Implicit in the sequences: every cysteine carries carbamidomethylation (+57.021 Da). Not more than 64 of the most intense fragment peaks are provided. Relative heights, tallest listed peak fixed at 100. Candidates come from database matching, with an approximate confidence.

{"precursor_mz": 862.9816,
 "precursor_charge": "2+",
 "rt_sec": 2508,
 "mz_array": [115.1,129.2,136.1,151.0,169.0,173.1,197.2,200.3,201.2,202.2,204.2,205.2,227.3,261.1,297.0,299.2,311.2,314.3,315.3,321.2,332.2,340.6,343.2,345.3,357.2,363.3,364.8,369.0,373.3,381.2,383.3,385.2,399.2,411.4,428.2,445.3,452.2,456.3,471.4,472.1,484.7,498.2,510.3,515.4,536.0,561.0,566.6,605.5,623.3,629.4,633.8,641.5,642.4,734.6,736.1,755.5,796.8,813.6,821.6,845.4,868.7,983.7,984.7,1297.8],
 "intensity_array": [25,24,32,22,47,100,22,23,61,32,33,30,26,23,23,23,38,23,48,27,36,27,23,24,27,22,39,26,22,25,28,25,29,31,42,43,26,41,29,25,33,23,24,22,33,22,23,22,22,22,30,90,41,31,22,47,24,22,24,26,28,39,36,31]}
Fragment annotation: y1-18 at 129.2 | a2 at 173.1 | b2 at 201.2 | y2 at 204.2 | b3 at 314.3 | y3-17 at 315.3 | y3 at 332.2 | b4 at 428.2 | y4 at 445.3 | b5 at 515.4 | b6 at 629.4 | y6 at 641.5 | y6 isotope at 642.4 | y7 at 755.5 | y8 at 868.7 | y9 at 983.7 | y12 at 1297.8
First choice: SILNSNLDLNPVLQGK
Conf.: near certain
Mods: none | Monoisotopic mass: 1723.9468 Da | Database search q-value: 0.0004 | Residues whose order the peaks leave open: S1-I2, P11-V12, G15-K16

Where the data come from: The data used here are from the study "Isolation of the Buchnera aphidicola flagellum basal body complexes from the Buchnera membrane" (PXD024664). The sample derives from Buchnera aphidicola str. APS (Acyrthosiphon pisum). Sample details: strain: APS (symbiont of Acyrthosiphon pisum); material: Buchnera cells isolated from pea aphids; host: Acyrthosiphon pisum line LSR1, 4th instar. Cleavage enzyme: trypsin. Instrument of acquisition: Orbitrap Fusion. Fragment m/z values are accurate only to about 0.5.